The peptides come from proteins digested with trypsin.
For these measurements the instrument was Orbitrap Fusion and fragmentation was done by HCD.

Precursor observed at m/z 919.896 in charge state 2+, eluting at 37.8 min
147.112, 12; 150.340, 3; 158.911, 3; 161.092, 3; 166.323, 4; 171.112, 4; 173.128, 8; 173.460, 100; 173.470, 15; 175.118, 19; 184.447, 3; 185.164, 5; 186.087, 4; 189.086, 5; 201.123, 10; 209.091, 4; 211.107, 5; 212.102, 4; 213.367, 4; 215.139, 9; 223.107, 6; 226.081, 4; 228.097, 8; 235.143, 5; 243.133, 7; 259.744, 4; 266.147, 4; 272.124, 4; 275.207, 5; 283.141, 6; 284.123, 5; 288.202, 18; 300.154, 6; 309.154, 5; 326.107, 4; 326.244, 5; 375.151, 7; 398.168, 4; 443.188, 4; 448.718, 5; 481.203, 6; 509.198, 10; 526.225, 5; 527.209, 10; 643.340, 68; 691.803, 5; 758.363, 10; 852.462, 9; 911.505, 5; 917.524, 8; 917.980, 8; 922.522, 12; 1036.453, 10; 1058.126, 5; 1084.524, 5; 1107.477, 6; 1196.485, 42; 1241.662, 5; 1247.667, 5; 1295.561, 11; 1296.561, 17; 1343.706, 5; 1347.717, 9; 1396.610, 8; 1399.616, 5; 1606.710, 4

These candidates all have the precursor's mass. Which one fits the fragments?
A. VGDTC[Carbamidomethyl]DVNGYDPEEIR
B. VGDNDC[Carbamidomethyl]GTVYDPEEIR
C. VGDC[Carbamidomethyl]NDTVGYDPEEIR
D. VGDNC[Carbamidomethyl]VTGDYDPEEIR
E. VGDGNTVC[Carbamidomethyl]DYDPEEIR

VGDGNTVC[Carbamidomethyl]DYDPEEIR, listed as E.

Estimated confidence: almost certain
Fragment assignments: 175.12 (y1), 288.20 (y2), 643.34 (y5), 758.36 (y6), 1036.45 (y8), 1196.49 (y9), 1295.56 (y10), 1396.61 (y11), 272.12 (b3), 443.19 (b5), 526.23 (b6-H2O), 527.21 (b6-NH3), 1296.56 (y10+i)